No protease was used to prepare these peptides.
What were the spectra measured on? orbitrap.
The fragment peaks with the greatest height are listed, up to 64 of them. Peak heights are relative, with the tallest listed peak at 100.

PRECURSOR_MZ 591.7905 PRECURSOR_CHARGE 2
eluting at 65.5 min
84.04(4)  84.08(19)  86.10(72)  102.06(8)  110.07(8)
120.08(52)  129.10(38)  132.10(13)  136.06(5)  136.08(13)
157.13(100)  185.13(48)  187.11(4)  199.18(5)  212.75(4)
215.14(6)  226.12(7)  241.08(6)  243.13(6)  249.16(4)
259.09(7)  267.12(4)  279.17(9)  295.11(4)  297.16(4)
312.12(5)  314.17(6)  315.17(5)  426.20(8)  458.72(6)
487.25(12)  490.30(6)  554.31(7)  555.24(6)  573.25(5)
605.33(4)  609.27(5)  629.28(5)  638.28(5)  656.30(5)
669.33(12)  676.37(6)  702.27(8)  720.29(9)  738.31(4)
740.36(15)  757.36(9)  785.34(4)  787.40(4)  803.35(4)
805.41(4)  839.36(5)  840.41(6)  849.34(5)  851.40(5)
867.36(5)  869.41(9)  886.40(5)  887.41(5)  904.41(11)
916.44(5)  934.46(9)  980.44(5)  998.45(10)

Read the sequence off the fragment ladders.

The precursor, m/z 591.7905 with charge state 2+, has neutral mass 1181.566 Da.

The y-ion series, read from the C-terminus, with a start of 19.018 (water plus a proton):
y1 132.10: +113.08 = L/I
y2 279.17: +147.07 = F
y3 426.20: +147.03 = M(+15.99)
y4 554.31: +128.11 = K
y5 669.33: +115.02 = D
y6 740.36: +71.03 = A
y7 869.41: +129.05 = E
y8 998.45: +129.04 = E
Mass difference, last y ion to MH+: 184.12 = a gap that may be A + L/I (this step gives no order)

The b ions, taken from the N-terminus, build up from a proton (1.007):
b2 185.13: +184.12 = a gap that may be A + L/I (this step gives no order)
b3 314.17: +129.04 = E
b ion 629.28: +315.11 = a gap that may be E + W (this step gives no order)
b ion 904.41: +275.13 = a gap that may be F + Q, or K + M(+15.99) (this step gives no order)
From the final b ion to the whole peptide (MH+ minus water): 260.15 = a gap that may be F + L/I (this step gives no order)

So far the sequence reads [gap 184.12]EEADKM[Oxidation]FL, with masses in place of the unread parts. L = Leu or Ile.

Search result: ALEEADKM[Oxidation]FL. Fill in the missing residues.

184.12 = AL (calculated 184.121)
Its calculated mass is 1181.564 Da, and the precursor gives 1181.566.

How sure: 99%
Matched peaks: 157.13: a2, 86.10: imm(L/I), 120.08: imm(F), 185.13: b2, 84.08: imm(K-17), 740.36: y6, 132.10: y1, 669.33: y5, 904.41: b8, 998.45: y8, 869.41: y7, 279.17: y2, 426.20: y3, 102.06: imm(E), 259.09: internal EE, 554.31: y4, 314.17: b3, 243.13: internal LE, 241.08: internal EE-18, 676.37: y6-64, 490.30: y4-64, 840.41: b8-64, 215.14: internal LE-28, 886.40: b8-18, 315.17: internal ADK, 980.44: y8-18, 629.28: b6, 851.40: y7-18, 805.41: y7-64, 295.11: internal M[Oxidation]F, 84.04: imm(E-18), 267.12: internal M[Oxidation]F-28